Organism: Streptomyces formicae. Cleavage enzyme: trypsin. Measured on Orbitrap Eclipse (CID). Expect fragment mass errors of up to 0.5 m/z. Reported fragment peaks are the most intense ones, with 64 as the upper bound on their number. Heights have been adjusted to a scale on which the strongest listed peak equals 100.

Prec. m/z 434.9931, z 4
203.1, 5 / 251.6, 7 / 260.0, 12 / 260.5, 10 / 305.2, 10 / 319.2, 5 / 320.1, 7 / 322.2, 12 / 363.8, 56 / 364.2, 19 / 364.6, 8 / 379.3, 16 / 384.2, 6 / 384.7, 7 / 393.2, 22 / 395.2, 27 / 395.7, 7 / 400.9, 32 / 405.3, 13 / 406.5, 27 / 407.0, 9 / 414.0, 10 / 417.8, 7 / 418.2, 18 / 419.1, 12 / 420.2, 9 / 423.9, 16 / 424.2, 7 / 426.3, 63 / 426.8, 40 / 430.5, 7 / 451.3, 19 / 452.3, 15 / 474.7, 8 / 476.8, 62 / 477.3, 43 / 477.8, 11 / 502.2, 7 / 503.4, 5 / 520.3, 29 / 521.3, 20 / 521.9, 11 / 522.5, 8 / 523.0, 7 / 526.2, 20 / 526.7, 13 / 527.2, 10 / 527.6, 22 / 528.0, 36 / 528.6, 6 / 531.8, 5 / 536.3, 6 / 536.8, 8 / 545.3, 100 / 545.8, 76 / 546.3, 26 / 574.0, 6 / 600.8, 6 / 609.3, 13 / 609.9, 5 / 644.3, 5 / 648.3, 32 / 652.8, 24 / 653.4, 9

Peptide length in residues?
Residue count: 11.

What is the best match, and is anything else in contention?
(+304.21)-QSQHYLRPFTR
Certainty: 99%

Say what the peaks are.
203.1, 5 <none> / 251.6, 7 <none> / 260.0, 12 <none> / 260.5, 10 <none> / 305.2, 10 <none> / 319.2, 5 <none> / 320.1, 7 <none> / 322.2, 12 <none> / 363.8, 56 <none> / 364.2, 19 <none> / 364.6, 8 <none> / 379.3, 16 <none> / 384.2, 6 <none> / 384.7, 7 <none> / 393.2, 22 <b4^2> / 395.2, 27 <y6^2> / 395.7, 7 <none> / 400.9, 32 <none> / 405.3, 13 <a1 or y3-H2O> / 406.5, 27 <none> / 407.0, 9 <none> / 414.0, 10 <none> / 417.8, 7 <none> / 418.2, 18 <none> / 419.1, 12 <none> / 420.2, 9 <none> / 423.9, 16 <none> / 424.2, 7 <none> / 426.3, 63 <none> / 426.8, 40 <none> / 430.5, 7 <none> / 451.3, 19 <none> / 452.3, 15 <none> / 474.7, 8 <b5^2> / 476.8, 62 <y7^2> / 477.3, 43 <none> / 477.8, 11 <none> / 502.2, 7 <none> / 503.4, 5 <none> / 520.3, 29 <y4 or b2> / 521.3, 20 <none> / 521.9, 11 <none> / 522.5, 8 <none> / 523.0, 7 <none> / 526.2, 20 <none> / 526.7, 13 <none> / 527.2, 10 <none> / 527.6, 22 <none> / 528.0, 36 <none> / 528.6, 6 <none> / 531.8, 5 <none> / 536.3, 6 <none> / 536.8, 8 <none> / 545.3, 100 <y8^2> / 545.8, 76 <none> / 546.3, 26 <none> / 574.0, 6 <none> / 600.8, 6 <none> / 609.3, 13 <y9^2 or b7^2> / 609.9, 5 <none> / 644.3, 5 <none> / 648.3, 32 <b3> / 652.8, 24 <y10^2> / 653.4, 9 <none>

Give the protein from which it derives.
Glycerol operon regulatory protein (KY5_1791, A0A291Q528), residues 125 to 135; the same sequence is also encoded elsewhere (other genes: 1).

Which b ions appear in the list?
b3, b4 and b5.

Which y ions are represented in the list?
y6, y7, y8 and y10.

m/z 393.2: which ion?
m/z 393.2 represents b4^2, namely the first 4 residues (QSQH), charge 2+.